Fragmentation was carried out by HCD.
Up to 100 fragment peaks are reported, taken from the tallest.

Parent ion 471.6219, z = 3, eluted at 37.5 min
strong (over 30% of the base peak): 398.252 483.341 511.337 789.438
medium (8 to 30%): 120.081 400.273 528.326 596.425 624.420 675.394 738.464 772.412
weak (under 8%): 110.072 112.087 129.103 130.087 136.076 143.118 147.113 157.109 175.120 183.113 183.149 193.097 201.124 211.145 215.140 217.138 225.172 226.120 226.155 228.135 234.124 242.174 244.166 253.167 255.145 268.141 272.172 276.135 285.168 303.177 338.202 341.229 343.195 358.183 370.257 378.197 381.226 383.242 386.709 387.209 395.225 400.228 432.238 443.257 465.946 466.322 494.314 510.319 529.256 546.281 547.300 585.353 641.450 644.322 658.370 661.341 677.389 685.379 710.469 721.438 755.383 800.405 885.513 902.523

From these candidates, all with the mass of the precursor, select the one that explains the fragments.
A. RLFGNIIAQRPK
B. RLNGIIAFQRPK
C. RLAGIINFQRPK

Choose C, RLAGIINFQRPK. Number of matched b and y ions: 5 for A, 8 for B and 14 for C.

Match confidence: 0.99
What each peak is:
ion	m/z
imm(R-NH3)	112.09
imm(F)	120.08
y1-H2O	129.10
y1-NH3	130.09
y1	147.11
y2-H2O	226.16
int. IN	228.14
y2	244.17
b2-NH3	253.17
int. FQ	276.14
int. QR	285.17
y5²⁺	338.20
b3	341.23
a4	370.26
b4-NH3	381.23
y3-NH3	383.24
y6-NH3²⁺	386.71
y6²⁺	395.23
b4	398.25
int. FQR	432.24
prec-NH3³⁺	465.95
a5	483.34
b5-NH3	494.31
y4-H2O	510.32
b5	511.34
y4	528.33
int. NFQR	546.28
b10²⁺	585.35
a6	596.43
b6	624.42
y5-NH3	658.37
y5	675.39
a7	710.47
b7-NH3	721.44
b7	738.46
y6-NH3	772.41
y6	789.44
y7	902.52